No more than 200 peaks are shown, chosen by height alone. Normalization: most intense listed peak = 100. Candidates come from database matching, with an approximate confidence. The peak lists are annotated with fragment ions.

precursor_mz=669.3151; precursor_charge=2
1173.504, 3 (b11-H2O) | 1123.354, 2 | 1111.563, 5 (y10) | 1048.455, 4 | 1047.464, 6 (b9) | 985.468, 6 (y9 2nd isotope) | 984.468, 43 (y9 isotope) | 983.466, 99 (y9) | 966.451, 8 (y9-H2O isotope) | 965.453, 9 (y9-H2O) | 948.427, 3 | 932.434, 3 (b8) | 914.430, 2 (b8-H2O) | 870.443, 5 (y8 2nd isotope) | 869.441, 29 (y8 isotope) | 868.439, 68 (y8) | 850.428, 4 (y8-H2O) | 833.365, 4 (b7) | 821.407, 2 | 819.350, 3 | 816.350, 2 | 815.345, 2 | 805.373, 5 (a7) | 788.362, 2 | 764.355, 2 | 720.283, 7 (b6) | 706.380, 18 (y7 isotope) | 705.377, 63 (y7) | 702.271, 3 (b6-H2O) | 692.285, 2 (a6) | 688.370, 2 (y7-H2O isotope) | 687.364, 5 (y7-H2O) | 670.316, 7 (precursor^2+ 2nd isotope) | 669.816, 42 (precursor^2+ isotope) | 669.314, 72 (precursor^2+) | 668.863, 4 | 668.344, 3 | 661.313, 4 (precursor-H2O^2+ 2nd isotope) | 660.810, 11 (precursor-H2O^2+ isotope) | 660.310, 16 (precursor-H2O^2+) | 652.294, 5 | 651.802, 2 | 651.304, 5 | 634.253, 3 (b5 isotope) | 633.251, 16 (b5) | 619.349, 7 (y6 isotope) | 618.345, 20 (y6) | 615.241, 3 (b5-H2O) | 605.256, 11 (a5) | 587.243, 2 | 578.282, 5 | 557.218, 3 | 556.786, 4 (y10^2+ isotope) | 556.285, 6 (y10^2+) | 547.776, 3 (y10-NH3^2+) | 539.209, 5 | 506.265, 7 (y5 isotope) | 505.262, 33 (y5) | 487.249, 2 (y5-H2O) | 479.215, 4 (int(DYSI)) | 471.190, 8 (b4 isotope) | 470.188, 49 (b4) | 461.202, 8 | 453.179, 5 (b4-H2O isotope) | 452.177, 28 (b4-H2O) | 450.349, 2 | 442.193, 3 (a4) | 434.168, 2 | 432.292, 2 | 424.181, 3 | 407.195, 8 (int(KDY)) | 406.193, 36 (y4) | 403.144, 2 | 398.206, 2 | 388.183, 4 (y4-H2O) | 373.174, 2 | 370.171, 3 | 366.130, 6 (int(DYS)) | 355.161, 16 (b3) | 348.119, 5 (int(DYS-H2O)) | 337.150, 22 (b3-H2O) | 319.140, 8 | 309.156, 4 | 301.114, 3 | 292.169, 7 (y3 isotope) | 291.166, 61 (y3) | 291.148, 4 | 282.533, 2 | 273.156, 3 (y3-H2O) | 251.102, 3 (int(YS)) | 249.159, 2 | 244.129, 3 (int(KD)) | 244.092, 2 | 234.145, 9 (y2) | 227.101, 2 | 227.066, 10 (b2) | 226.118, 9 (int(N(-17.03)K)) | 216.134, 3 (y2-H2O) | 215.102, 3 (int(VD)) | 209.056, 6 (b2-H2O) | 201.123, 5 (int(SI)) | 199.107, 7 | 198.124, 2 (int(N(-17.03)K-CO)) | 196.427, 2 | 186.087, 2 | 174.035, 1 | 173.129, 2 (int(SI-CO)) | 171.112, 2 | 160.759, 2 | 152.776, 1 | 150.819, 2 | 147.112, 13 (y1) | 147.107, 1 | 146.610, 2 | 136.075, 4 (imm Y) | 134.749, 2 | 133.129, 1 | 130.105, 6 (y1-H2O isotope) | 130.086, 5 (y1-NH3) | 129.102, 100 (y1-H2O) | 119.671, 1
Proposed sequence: EN(-17.03)KDYSIVDGSK
Conf.: 75%
Could also be: nothing close
Measured neutral mass: 1336.616 Da

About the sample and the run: This sample is of Flavobacterium johnsoniae UW101 origin. Sample conditions: strain: UW101; extract: SDS-PAGE gel bands, trypsin digest. enzyme=trypsin. Mass spectrometer used: Orbitrap Fusion Lumos.